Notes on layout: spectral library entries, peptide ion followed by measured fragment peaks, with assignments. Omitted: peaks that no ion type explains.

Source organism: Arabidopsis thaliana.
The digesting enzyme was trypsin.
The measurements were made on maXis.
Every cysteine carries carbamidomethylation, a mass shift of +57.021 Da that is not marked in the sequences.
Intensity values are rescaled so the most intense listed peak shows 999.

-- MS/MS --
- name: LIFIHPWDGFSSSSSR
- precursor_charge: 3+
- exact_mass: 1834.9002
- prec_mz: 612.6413
# mass/charge Abundance ion
227.176 126 b2
296.639 69 y6-H2O^2
349.178 79 y3
398.219 762 internal FIH
399.173 56 y8-NH3^2
436.215 251 y4
523.246 370 y5
606.768 226 y11^2
610.281 458 y6
666.300 198 y12-H2O^2
675.294 227 y12^2
805.375 111 y14^2
814.371 153 y8
853.412 54 y15-NH3^2
929.396 243 y9
1004.538 49 b8-H2O
1079.560 171 b9
1194.508 80 y11-H2O
1212.528 999 y11
Assignment confidence: confident